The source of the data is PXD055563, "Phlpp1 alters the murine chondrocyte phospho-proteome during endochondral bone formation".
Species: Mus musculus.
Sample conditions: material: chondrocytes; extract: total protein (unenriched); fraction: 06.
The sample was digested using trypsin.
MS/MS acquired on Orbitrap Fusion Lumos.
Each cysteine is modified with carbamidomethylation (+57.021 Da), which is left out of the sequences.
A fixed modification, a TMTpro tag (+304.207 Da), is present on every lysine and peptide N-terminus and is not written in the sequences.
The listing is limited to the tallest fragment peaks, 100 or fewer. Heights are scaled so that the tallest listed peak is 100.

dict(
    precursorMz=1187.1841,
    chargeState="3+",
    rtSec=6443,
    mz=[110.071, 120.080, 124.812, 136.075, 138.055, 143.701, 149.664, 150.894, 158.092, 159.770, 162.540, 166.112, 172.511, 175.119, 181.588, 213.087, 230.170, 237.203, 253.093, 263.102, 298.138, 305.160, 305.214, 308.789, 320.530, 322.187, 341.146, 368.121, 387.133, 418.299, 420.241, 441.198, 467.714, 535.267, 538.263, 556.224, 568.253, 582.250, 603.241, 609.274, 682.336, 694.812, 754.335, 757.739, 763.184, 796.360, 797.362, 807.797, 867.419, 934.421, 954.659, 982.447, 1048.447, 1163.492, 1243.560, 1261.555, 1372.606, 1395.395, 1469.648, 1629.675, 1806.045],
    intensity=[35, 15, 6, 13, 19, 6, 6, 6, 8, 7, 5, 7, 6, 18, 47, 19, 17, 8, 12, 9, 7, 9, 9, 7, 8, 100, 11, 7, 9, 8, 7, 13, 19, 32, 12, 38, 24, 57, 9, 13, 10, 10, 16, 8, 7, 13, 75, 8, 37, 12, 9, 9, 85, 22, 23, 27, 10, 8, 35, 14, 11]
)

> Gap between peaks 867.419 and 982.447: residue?
A residue mass of 115.027, that of aspartate (D), matches the observed gap of 115.028.

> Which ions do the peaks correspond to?
y1 +R 175.119
y2 +F 322.187
y4 +TD 538.263
y6 +SE 754.335
y7 +I 867.419
y8 +D 982.447
y10 +NF 1243.560
y11 +E 1372.606
y12 +P 1469.648
y13 +C 1629.675
b1 +D 420.241
b2 +D 535.267
b3 +F 682.336
b4 +D 797.362
b5 +H 934.421
b5++ 467.714
b7 +DN 1163.492
b7++ 582.250
y1-NH3 158.092
y2-NH3 305.160
int. PD 213.087
int. DH 253.093
int. DF 263.102
int. PEN 341.146
int. DHD 368.121
int. CPE 387.133
int. PDID 441.198
int. PDIDD 556.224
int. PENFD 603.241
imm H 110.071
imm F 120.080
intact tag 305.214

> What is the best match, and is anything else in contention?
DDFDHDNVPDIDDICPENFDISETDFR (confidence 0.99)

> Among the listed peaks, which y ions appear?
y1, y2, y4, y6, y7, y8, y10, y11, y12 and y13.

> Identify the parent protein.
Thrombospondin-1 (Thbs1, P35441), residues 932 to 958.

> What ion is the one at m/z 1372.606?
The identity of the m/z 1372.606 peak is y11: the last 11 residues (ENFDISETDFR), charge 1+.